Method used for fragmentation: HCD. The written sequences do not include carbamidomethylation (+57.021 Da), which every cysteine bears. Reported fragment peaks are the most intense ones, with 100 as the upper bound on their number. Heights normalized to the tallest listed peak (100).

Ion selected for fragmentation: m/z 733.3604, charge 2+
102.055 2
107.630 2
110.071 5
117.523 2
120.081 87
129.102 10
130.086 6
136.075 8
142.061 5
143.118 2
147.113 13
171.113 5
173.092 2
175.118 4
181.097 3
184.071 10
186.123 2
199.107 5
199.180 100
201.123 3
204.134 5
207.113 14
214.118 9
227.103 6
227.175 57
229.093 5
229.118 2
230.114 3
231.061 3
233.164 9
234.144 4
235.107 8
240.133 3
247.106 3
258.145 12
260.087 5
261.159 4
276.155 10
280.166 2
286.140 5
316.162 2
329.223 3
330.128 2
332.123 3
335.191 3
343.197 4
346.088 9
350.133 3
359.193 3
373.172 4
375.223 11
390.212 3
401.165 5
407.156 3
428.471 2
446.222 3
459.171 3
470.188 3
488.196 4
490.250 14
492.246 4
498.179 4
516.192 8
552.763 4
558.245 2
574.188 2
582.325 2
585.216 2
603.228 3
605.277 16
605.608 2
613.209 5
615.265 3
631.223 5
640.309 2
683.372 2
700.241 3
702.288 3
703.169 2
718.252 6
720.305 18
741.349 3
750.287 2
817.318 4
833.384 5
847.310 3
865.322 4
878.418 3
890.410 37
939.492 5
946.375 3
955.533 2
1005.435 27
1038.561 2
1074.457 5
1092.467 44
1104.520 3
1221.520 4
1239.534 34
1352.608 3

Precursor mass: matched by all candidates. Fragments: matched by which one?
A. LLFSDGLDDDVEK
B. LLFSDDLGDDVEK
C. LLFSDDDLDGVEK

A, i.e. LLFSDGLDDDVEK. The number of matched b and y ions is 13 for A, 11 for B and 9 for C.

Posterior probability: 99%
Fragment matches: immonium E = 102.055; immonium F = 120.081; y1-H2O = 129.102; y1-NH3 = 130.086; internal GL-CO = 143.118; y1 = 147.113; internal GL = 171.113; a2 = 199.180; internal LD-CO = 201.123; internal FS-CO = 207.113; b2 = 227.175; internal LD = 229.118; internal DD = 231.061; internal LF-CO = 233.164; internal FS = 235.107; y2-H2O = 258.145; internal SDG = 260.087; internal LF = 261.159; y2 = 276.155; internal DGL = 286.140; internal DDV = 330.128; internal FSD-H2O = 332.123; internal DDD = 346.088; internal FSD = 350.133; internal SDGL = 373.172; y3 = 375.223; internal DGLD = 401.165; internal FSDG = 407.156; internal LDDD = 459.171; y4 = 490.250; y5 = 605.277; y6-H2O = 702.288; y6 = 720.305; y7 = 833.384; y8 = 890.410; y9 = 1005.435; y10-H2O = 1074.457; y10 = 1092.467; y11-H2O = 1221.520; y11 = 1239.534; y12 = 1352.608